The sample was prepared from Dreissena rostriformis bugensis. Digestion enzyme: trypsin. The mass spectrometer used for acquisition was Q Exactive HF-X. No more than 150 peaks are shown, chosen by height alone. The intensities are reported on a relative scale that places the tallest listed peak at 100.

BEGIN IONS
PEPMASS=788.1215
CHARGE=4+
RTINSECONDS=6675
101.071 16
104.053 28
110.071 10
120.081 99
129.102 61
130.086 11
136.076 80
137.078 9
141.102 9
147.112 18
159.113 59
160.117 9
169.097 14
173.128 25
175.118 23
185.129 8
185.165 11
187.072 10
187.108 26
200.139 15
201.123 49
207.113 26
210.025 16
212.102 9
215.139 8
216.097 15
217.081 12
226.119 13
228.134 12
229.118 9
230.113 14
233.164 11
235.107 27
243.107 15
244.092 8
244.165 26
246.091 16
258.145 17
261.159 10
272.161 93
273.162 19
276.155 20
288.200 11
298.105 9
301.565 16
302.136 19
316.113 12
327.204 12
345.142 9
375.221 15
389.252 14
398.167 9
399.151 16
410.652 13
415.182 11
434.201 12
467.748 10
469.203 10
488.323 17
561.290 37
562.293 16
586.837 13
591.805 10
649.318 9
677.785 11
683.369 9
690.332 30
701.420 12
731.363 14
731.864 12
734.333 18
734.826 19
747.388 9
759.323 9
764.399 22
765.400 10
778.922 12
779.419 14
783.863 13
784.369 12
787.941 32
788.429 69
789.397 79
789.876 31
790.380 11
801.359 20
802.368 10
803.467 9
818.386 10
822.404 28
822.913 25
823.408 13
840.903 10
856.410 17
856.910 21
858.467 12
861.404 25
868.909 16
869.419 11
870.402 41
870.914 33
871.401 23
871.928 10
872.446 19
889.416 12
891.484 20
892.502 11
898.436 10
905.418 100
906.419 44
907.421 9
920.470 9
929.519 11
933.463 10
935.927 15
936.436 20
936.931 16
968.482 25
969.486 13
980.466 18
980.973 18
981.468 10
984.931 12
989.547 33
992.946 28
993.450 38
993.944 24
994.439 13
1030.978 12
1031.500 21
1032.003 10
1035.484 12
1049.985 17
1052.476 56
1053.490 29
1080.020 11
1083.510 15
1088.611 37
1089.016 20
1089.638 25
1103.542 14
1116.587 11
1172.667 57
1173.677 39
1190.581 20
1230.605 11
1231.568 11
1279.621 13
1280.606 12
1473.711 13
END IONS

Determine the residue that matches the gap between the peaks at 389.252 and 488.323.
The spacing of 99.071 matches valine (V), whose residue mass is 99.068.

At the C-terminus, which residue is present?
K = lysine.

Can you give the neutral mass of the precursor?
The m/z less the proton mass (1.00728), all multiplied by 4, is 3148.457 Da.

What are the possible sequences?
KLFVGGVKDGDTEDDYMNLFSQEGEVEK
Estimated confidence: 99%

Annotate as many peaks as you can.
imm(Q) = 101.071, imm(M) = 104.053, imm(F) = 120.081, y1-H2O+ = 129.102, y1-NH3+ = 130.086, imm(Y) = 136.076, imm(Y) 13C = 137.078, y1+ = 147.112, y2-H2O+ = 258.145, y2+ = 276.155, int EGE-H2O = 298.105, int EGE = 316.113, int SQE = 345.142, y3+ = 375.221, b3+ = 389.252, int EGEV = 415.182, b4+ = 488.323, y5+ = 561.290, y5+ 13C = 562.293, y6+ = 690.332, b7+ = 701.420, b14++ = 731.363, b14++ 13C = 731.864, parent-NH3++++ = 783.863, y7-NH3+ = 801.359, y7-NH3+ 13C = 802.368, y7+ = 818.386, b16-H2O++ = 861.404, b16++ = 870.402, y8+ = 905.418, y8+ 13C = 906.419, y8+ 13C2 = 907.421, b17++ = 935.927, b17++ 13C = 936.436, b17++ 13C2 = 936.931, b18++ = 992.946, b18++ 13C = 993.450, b18++ 13C2 = 993.944, b18++ 13C3 = 994.439, y9+ = 1052.476, a11+ = 1088.611, b11+ = 1116.587, y11+ = 1279.621

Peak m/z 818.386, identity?
The signal at m/z 818.386 corresponds to y7+, namely the last 7 residues (QEGEVEK), charge 1+.

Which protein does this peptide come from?
RRM domain-containing protein (DPMN_153994, A0A9D4J5B4, Dreissena polymorpha), residues 107 to 134.